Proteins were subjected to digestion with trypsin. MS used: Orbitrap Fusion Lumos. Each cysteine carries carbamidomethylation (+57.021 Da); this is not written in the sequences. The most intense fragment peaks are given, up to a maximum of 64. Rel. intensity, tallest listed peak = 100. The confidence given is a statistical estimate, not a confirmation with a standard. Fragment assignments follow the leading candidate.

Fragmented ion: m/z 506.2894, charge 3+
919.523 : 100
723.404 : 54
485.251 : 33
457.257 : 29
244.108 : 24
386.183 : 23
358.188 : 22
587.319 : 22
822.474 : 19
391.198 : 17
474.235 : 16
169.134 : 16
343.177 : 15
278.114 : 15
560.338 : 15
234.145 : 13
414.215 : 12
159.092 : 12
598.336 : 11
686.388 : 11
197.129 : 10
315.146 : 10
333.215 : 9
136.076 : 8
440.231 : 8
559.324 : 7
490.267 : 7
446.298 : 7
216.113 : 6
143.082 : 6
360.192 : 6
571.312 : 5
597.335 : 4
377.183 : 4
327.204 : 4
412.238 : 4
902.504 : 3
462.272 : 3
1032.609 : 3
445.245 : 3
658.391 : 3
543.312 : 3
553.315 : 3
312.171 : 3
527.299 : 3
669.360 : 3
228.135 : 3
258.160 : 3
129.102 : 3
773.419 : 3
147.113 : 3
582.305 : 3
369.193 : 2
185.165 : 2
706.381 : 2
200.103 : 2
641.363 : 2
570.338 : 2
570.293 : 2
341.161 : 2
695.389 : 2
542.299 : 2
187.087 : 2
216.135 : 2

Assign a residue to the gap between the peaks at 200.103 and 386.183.
The gap is 186.080, which matches tryptophan (W), residue mass 186.079.

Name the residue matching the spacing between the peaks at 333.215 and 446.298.
Gap 113.083: leucine or isoleucine (L/I), residue mass 113.084.

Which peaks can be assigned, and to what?
y1 +K 147.113, y2 +S 234.145, y3 +V 333.215, y4 +L 446.298, y5 +N 560.338, y6 +Y 723.404, y7 +V 822.474, y8 +P 919.523, y9 +I 1032.609, b2 +AA 143.082, b3 +G 200.103, b4 +W 386.183, b5 +V 485.251, b6 +I 598.336, b7 +P 695.389, y1-H2O 129.102, y2-H2O 216.135, y5-NH3 543.312, y6-NH3 706.381, y8-NH3 902.504, a4 358.188, a5 457.257, a6 570.338, internal PV-CO 169.134, internal PV 197.129, internal GW-CO 216.113, internal NL 228.135, internal GW 244.108, internal YN 278.114, internal AGW 315.146, internal NLV 327.204, internal GWV 343.177, internal PVY 360.192, internal VYN 377.183, internal YNL 391.198, internal AGWV 414.215, internal PVYN 474.235, internal VYNL 490.267, internal PVYNL 587.319, internal PVYNLV 686.388, imm Y 136.076, imm W 159.092

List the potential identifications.
AAGWVIPVYNLVSK
How sure: very strong
Next best: none

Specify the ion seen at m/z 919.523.
Peak m/z 919.523 -> y8: the last 8 residues (PVYNLVSK), charge 1+.

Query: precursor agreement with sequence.
The expected m/z is 506.2889, making the error +0.9 ppm.

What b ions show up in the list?
b2, b3, b4, b5, b6 and b7.